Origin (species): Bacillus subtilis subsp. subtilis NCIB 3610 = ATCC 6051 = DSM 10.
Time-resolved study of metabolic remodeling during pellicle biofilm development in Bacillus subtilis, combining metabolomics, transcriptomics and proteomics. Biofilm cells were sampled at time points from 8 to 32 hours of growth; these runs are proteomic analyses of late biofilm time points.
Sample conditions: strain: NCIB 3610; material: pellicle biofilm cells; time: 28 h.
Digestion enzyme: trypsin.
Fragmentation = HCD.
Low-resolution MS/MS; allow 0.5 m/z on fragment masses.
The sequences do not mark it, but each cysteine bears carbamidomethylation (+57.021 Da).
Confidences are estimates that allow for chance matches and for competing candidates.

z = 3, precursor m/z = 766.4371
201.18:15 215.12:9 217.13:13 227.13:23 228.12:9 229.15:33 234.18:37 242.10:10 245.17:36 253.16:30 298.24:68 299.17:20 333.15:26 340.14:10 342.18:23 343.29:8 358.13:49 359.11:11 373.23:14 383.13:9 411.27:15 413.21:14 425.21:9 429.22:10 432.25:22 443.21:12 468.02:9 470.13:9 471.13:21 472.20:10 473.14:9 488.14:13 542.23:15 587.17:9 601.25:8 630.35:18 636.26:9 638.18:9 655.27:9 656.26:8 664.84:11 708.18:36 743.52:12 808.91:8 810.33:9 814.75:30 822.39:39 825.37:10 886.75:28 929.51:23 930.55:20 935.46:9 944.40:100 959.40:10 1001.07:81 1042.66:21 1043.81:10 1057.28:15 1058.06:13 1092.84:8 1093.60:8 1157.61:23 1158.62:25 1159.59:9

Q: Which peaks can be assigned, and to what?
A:
mz,ion
217.13,y2-17 or y4^2
234.18,y2
298.24,b3
333.15,y3
411.27,b4
432.25,y4
630.35,y5
655.27,b6
664.84,y12^2
708.18,y13^2
743.52,y6
822.39,y15^2
825.37,b16-18^2
886.75,y16^2
929.51,y8
944.40,y17^2
1042.66,y9
1043.81,y9 isotope
1057.28,y19^2
1092.84,y20^2
1157.61,y10

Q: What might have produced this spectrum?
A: IAILDEIDSGLDIDALK(but)VVSK - 0.85

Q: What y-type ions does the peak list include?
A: y2, y3, y4, y5, y6, y8, y9, y10, y12, y13, y15, y16, y17, y19 and y20.